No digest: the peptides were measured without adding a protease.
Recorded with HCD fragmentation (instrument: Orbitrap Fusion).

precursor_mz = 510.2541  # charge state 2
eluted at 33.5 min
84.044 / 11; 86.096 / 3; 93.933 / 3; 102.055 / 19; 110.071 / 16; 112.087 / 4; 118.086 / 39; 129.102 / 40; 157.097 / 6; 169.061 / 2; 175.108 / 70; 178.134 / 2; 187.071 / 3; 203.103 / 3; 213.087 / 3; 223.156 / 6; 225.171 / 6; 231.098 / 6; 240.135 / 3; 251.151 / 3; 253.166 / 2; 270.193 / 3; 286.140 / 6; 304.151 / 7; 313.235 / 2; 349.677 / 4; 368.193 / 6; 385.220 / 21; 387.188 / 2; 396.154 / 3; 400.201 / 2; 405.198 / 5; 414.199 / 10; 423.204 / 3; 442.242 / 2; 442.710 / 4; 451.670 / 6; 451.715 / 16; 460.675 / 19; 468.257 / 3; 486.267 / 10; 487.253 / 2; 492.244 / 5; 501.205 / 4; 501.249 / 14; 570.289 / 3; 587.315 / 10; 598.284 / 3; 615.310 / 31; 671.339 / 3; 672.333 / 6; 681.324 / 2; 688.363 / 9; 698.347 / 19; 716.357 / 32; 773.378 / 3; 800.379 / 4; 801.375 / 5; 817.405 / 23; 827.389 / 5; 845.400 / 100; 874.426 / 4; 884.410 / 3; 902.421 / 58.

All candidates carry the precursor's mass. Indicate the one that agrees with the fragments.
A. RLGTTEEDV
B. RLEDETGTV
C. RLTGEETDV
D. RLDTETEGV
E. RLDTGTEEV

(D)

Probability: 0.99
Peaks accounted for: 118.086 [y(1)] | 175.108 [y(2)] | 304.151 [y(3)] | 405.198 [y(4)] | 270.193 [b(2)] | 385.220 [b(3)] | 486.267 [b(4)] | 615.310 [b(5)] | 716.357 [b(6)] | 845.400 [b(7)] | 423.204 [b(7)++] | 902.421 [b(8)] | 451.715 [b(8)++] | 157.097 [y(2)-H2O] | 286.140 [y(3)-H2O] | 387.188 [y(4)-H2O] | 253.166 [b(2)-NH3] | 368.193 [b(3)-NH3] | 468.257 [b(4)-H2O] | 598.284 [b(5)-NH3] | 698.347 [b(6)-H2O] | 349.677 [b(6)-H2O++] | 827.389 [b(7)-H2O] | 414.199 [b(7)-H2O++] | 884.410 [b(8)-H2O] | 442.710 [b(8)-H2O++] | 587.315 [a(5)] | 688.363 [a(6)] | 817.405 [a(7)] | 874.426 [a(8)] | 501.249 [p-H2O++] | 169.061 [EG-H2O internal] | 187.071 [EG internal] | 203.103 [TE-CO internal] | 213.087 [TE-H2O internal] | 231.098 [TE internal] | 84.044 [imm. E-H2O] | 86.096 [imm. L/I] | 102.055 [imm. E] | 112.087 [imm. R-NH3]